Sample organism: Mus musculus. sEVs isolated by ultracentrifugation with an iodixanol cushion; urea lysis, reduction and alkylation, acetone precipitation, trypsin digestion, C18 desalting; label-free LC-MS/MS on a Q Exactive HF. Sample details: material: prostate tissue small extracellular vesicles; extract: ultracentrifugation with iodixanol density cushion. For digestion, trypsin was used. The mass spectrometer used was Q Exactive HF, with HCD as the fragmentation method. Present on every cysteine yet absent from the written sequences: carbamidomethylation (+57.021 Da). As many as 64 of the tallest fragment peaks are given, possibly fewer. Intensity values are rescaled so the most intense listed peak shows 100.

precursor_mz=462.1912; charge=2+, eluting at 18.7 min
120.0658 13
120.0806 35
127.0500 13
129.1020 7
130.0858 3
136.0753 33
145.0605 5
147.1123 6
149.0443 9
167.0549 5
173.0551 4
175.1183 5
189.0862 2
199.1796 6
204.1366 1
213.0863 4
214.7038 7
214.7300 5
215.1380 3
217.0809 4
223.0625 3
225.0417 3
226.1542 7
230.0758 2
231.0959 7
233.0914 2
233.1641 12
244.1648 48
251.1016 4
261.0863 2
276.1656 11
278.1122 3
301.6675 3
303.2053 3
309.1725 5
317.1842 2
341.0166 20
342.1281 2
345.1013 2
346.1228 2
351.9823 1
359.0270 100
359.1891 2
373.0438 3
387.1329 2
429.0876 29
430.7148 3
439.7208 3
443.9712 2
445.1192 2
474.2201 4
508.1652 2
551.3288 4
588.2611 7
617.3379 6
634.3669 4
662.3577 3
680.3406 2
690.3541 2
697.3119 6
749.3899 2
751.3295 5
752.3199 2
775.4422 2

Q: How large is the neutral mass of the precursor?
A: 922.368 Da, which is the difference m/z − 1.00728 multiplied by 2.

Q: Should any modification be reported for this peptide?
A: No modification to report.

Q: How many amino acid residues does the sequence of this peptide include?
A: Number of residues: 8.

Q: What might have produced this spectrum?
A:
#1 GDYNDDPK 0.99

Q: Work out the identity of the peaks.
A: y(1)-H2O+ 129.1020 | y(1)-NH3+ 130.0858 | immonium Y 136.0753 | a(2)+ 145.0605 | y(1)+ 147.1123 | b(2)+ 173.0551 | y(2)-H2O+ 226.1542 | y(2)+ 244.1648 | internal NDD 345.1013 | y(3)+ 359.1891 | y(4)+ 474.2201 | internal DYND 508.1652 | y(5)+ 588.2611 | y(6)+ 751.3295

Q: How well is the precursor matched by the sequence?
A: Error in ppm: +1.1 (calculated m/z 462.1907).